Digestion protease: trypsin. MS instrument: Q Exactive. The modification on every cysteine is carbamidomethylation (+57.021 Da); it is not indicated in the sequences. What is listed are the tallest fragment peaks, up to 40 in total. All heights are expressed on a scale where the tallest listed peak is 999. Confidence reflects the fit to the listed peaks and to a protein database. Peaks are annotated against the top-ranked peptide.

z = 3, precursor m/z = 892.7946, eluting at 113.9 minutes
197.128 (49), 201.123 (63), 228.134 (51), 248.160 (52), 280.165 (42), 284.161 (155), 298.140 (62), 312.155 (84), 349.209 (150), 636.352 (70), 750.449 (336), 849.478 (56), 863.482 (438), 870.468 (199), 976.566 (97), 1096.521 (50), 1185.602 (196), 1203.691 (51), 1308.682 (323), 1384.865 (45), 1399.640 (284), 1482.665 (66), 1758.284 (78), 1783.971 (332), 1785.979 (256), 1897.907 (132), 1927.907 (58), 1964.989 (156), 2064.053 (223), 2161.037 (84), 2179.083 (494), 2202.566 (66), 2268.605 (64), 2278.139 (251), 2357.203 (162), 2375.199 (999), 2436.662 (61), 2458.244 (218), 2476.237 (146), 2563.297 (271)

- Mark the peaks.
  {"197.128": "PV internal", "201.123": "b2", "228.134": "LN internal", "248.160": "y2", "284.161": "b3-H2O", "312.155": "PVD internal", "349.209": "y3", "636.352": "y6", "863.482": "y8", "976.566": "y9", "1203.691": "y11", "1964.989": "y17", "2064.053": "y18", "2179.083": "y19", "2278.139": "y20", "2357.203": "y21-H2O", "2375.199": "y21", "2458.244": "y22-H2O", "2476.237": "y22", "2563.297": "y23"}

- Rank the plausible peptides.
  ISTPVDVNNRDMMLNIINSSITTK (prob. 99%)